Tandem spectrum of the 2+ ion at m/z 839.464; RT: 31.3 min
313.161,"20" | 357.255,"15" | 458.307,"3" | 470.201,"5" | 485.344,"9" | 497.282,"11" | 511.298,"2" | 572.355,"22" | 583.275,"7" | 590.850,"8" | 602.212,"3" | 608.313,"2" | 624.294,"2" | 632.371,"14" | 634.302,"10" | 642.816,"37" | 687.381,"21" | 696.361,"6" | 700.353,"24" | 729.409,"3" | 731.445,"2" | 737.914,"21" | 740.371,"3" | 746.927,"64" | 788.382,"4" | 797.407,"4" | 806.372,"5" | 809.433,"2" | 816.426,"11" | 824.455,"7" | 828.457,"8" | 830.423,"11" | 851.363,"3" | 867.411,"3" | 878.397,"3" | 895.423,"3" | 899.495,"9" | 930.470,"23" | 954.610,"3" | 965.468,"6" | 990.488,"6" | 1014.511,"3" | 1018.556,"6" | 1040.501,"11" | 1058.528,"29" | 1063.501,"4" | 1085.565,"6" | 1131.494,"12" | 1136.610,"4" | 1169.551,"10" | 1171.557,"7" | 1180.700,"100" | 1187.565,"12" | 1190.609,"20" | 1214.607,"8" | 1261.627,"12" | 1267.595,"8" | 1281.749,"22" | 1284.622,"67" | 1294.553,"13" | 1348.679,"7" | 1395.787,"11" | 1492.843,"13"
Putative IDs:
- ANPNTPENELLKPLK: 0.99
Chemical formula: C74H124N20O24
Calculated mass: 1676.9097 Da
Share of listed intensity explained: 36%
Residues whose order the peaks leave open: A1-N2, P6-E7, N8-L11, P13-K15
Peak annotations: 357.255 [y3], 485.344 [y4], 583.275 [internal PENEL], 590.850 [y10++], 632.371 [y11-H2O++], 696.361 [internal PENELL], 737.914 [y13-H2O++], 746.927 [y13++], 954.610 [y8], 1180.700 [y10], 1281.749 [y11], 1395.787 [y12], 1492.843 [y13]
Another precursor seems to contribute: DYNPEQNEDNVLAR [z=2] - 572.355 [y5], 687.381 [y6], 816.426 [y7], 930.470 [y8], 1058.528 [y9], 1187.565 [y10], 1284.622 [y11]

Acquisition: In terms of species, the sample is from Arabidopsis thaliana. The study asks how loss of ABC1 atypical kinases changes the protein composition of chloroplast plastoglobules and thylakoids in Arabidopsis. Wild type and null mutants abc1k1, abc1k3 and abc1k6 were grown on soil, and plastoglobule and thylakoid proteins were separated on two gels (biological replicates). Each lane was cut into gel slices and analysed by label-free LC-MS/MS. The sample: strain: Col-0; time: 2.5 weeks growth; medium: soil, 16 hour photoperiod. Proteolysis: trypsin. Instrument: Q Exactive.